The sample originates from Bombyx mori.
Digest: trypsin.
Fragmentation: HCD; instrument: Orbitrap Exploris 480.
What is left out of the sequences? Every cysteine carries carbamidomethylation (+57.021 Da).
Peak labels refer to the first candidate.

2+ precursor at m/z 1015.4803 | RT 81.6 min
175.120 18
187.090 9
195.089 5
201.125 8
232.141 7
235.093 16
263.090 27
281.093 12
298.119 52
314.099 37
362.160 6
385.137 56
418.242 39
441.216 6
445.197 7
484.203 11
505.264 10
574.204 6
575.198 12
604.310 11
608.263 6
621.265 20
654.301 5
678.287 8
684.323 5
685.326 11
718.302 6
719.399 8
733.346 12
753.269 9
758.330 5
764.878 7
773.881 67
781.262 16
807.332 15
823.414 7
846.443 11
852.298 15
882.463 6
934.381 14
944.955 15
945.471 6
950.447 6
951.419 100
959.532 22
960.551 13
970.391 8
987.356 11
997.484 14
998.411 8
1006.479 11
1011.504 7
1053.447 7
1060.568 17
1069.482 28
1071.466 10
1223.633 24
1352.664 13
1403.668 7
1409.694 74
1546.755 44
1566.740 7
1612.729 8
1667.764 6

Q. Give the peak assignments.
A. y(1) +R = 175.120, y(4) +GSV = 418.242, y(6) +AD = 604.310, y(7) +E = 733.346, y(8) +L = 846.443, y(10) +TL = 1060.568, y(11) +Y = 1223.633, y(12) +E = 1352.664, y(13) +G = 1409.694, y(14) +H = 1546.755, y(14)++ = 773.881, y(15)++ +V = 823.414, y(18)++ +GDA = 944.955, b(3) +(+26)-DGD = 314.099, b(4) +A = 385.137, b(5) +V = 484.203, b(6) +H = 621.265, b(7) +G = 678.287, b(8) +E = 807.332, b(9) +Y = 970.391, b(15) = 1612.729, y(14)-H2O++ = 764.878, parent-H2O++ = 1006.479, internal HG = 195.089

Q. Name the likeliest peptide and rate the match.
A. (+26)-DGDAVHGEYTLLEADGSVR (confidence 0.85)

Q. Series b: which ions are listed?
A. b3, b4, b5, b6, b7, b8, b9 and b15.

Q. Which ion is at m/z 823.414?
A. The m/z 823.414 peak is y(15)++, meaning the last 15 residues (VHGEYTLLEADGSVR), charge 2+.